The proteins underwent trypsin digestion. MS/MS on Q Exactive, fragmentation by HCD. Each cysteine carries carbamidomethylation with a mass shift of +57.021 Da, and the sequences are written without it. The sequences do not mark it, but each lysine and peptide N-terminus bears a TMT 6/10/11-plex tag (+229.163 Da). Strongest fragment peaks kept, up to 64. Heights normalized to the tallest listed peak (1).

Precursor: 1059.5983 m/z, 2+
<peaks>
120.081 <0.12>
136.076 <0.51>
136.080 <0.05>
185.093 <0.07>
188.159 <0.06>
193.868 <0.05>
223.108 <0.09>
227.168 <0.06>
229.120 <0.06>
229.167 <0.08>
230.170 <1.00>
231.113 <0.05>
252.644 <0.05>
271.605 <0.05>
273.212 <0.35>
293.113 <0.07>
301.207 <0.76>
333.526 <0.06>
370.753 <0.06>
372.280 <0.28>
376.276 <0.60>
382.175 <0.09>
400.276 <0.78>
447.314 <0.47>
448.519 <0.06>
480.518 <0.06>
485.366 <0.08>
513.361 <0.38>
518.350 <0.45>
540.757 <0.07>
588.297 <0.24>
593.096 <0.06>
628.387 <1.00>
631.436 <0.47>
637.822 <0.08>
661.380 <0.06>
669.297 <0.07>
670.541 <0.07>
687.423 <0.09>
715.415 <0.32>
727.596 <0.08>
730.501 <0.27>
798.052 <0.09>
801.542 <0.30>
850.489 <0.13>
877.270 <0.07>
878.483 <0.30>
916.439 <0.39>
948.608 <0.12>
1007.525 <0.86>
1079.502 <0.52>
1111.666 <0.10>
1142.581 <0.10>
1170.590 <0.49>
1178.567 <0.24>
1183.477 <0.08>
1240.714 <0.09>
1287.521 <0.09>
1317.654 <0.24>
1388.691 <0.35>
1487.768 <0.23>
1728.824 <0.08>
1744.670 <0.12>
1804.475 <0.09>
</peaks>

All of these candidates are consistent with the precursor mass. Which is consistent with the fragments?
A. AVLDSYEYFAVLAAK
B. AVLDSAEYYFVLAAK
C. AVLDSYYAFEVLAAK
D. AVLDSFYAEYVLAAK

Best fit: A
For the b and y ions, the match counts are 20 for A, 12 for B, 14 for C and 12 for D.

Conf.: 99%
Fragment annotation: y1 = 376.276; y2 = 447.314; y3 = 518.350; y4 = 631.436; y5 = 730.501; y6 = 801.542; y7 = 948.608; y8 = 1111.666; y9 = 1240.714; b1 = 301.207; b2 = 400.276; b3 = 513.361; b4 = 628.387; b5 = 715.415; b6 = 878.483; b7 = 1007.525; b8 = 1170.590; b9 = 1317.654; b10 = 1388.691; b11 = 1487.768; a1 = 273.212; a2 = 372.280; a3 = 485.366; a5 = 687.423; a6 = 850.489; LD internal = 229.120; YE internal = 293.113; YFA internal = 382.175; immonium F = 120.081; immonium Y = 136.076; cleaved tag = 230.170